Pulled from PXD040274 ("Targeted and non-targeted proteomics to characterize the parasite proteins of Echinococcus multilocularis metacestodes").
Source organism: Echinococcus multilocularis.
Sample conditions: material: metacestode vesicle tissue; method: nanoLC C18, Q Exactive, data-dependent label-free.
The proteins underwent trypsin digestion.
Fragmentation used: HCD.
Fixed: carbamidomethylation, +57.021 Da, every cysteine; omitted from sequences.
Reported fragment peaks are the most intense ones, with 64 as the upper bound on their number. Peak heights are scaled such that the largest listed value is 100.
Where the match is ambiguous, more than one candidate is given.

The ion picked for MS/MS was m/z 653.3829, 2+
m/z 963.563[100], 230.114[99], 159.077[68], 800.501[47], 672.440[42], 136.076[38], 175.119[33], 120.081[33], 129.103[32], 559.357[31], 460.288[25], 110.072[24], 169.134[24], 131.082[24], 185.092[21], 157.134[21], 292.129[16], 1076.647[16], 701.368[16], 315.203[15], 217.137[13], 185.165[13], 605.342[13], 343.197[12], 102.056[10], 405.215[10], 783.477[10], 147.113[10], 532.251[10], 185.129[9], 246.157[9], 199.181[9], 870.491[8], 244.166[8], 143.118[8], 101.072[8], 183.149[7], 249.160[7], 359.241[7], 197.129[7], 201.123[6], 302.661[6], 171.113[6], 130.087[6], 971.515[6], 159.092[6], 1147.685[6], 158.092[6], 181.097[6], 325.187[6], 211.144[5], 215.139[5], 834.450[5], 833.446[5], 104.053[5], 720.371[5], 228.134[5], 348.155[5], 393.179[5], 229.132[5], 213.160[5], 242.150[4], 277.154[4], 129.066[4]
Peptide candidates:
  SAAIYQLVTLAR (prob. 0.99)
Modifications: none | Theoretical neutral mass: 1304.7452 Da | Error: +4.6 ppm | Matched intensity: 69% | Neutral mass: 1304.751 Da | Stretches of unproven order: S1-A2
Explained peaks: [(101.07, "imm Q"), (131.08, "a2"), (136.08, "imm Y"), (157.13, "int(AI-28)"), (158.09, "y1-17"), (159.08, "b2"), (175.12, "y1"), (185.13, "int(AI)"), (185.17, "int(LV-28)"), (197.13, "int(TL-18)"), (201.12, "int(VT)"), (213.16, "int(LV)"), (215.14, "int(TL)"), (229.13, "y2-17"), (230.11, "b3"), (242.15, "int(QL)"), (246.16, "y2"), (249.16, "int(IY-28)"), (277.15, "int(IY)"), (292.13, "int(YQ)"), (315.20, "a4"), (325.19, "b4-18"), (343.20, "b4"), (359.24, "y3"), (405.22, "int(IYQ)"), (460.29, "y4"), (559.36, "y5"), (672.44, "y6"), (783.48, "y7-17"), (800.50, "y7"), (963.56, "y8"), (1076.65, "y9"), (1147.69, "y10")]